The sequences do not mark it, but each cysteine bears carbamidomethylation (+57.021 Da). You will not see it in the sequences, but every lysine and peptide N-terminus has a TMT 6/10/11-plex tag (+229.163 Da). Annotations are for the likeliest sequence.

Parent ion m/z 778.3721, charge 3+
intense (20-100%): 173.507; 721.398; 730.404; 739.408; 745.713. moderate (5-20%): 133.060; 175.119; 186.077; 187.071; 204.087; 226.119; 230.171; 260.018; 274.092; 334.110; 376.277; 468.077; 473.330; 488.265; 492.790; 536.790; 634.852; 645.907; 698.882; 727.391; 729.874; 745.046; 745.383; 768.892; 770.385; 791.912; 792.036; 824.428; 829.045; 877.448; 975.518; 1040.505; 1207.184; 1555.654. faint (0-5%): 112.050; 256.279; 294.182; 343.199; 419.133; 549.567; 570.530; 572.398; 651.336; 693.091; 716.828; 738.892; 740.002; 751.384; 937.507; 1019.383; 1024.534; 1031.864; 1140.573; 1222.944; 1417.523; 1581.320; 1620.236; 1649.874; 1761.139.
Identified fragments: 133.060 y1 | 975.518 b6 | 488.265 b6 2+ | 536.790 b7 2+ | 634.852 b9 2+ | 698.882 b10 2+ | 727.391 b11 2+ | 791.912 b12 2+ | 230.171 cleaved tag
Matches: {"RPQYSNPPVQGEVM(ox)EGADN": "85%"}
Modifications: oxidation on M14
Matched intensity: 16%
From protein: Y-box-binding protein 1 (YBX1, P67809)
Position in protein: 205-223
Protein's organism: Homo sapiens
Specificity: one end was not made by the enzyme

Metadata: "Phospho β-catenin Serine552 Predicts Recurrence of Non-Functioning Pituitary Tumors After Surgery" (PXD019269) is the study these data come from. The sample analysed here came from Homo sapiens. Experimental condition: material: pituitary tumour tissue; clinical group: non-functioning pituitary tumour; extract: TiO2 phosphopeptide enrichment; tmt channels: non-invasive/non-recurrent (126), invasive (127, 129), recurrent (130); fraction: bRPLC fraction 6. Protease: trypsin. Fragmentation: HCD; instrument: LTQ Orbitrap.